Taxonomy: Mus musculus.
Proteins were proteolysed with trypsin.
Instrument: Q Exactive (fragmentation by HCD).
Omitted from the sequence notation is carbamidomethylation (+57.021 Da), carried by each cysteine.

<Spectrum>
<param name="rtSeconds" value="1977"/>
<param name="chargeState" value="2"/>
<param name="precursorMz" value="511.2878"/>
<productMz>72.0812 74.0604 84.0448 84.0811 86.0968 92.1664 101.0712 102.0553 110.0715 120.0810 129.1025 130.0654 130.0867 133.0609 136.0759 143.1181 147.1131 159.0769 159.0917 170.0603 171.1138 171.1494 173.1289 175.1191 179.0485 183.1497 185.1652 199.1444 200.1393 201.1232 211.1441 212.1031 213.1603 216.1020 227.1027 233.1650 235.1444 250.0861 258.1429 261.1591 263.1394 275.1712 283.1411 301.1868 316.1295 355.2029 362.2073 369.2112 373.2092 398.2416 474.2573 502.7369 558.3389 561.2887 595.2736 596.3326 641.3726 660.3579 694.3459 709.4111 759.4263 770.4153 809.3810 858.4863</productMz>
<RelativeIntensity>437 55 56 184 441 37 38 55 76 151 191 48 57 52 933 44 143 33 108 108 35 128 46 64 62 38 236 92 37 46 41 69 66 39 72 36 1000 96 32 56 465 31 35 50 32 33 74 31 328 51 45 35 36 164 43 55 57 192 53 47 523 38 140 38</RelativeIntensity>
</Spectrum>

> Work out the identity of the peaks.
y1 +K = 147.1131, y3 +PE = 373.2092, y4 +T = 474.2573, y5 +S = 561.2887, y6 +V = 660.3579, y7 +V = 759.4263, y8 +V = 858.4863, b2 +YV = 263.1394, b3 +V = 362.2073, y1-H2O = 129.1025, y1-NH3 = 130.0867, y2-H2O = 258.1429, a2 = 235.1444, int(VV-CO) = 171.1494, int(VV) = 199.1444, int(PE) = 227.1027, imm. V = 72.0812, imm. T = 74.0604, imm. E-H2O = 84.0448, imm. K-NH3 = 84.0811, imm. E = 102.0553, imm. Y = 136.0759

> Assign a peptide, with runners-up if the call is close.
YVVVSTPEK - 0.99